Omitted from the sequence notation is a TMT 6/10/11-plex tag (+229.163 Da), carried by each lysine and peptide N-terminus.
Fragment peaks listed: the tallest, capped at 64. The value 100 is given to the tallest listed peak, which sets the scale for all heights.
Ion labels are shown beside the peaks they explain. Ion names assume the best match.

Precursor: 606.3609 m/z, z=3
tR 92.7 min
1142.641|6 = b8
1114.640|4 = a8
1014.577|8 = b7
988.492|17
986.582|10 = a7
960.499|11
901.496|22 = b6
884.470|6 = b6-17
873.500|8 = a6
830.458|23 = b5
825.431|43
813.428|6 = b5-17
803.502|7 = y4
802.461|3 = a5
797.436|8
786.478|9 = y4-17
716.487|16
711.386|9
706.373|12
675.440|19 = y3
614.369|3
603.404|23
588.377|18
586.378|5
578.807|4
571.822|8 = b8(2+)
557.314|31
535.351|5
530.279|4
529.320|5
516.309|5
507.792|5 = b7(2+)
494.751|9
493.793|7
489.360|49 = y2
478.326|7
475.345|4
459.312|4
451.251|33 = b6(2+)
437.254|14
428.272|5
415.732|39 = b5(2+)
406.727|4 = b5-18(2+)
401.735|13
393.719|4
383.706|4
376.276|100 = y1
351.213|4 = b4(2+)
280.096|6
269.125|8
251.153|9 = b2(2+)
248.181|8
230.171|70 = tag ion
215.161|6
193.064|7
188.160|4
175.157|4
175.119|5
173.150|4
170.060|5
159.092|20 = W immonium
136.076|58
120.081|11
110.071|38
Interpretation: RDVTEAIQWIK
Confidence in the match: 0.99
Other candidates: -
Calculated mass: 1816.0613 Da
Share of listed intensity explained: 51%
Bond coverage: 8 of 10
Protein match: Spectrin alpha chain, erythrocytic 1 (SPTA1, P02549)
Location: 271-281

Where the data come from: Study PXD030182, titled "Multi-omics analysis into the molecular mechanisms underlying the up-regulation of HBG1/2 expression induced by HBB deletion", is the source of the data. Sample organism: Homo sapiens. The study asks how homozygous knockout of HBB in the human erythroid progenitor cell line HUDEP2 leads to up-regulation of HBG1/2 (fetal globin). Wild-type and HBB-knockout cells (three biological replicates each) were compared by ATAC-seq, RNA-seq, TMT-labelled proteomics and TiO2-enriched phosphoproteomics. Conditions of this sample: strain: HUDEP2; material: cells; mixed conditions: wild type and HBB knockout. Enzymatic digestion was performed using trypsin. Spectra were recorded on LTQ Orbitrap using HCD fragmentation.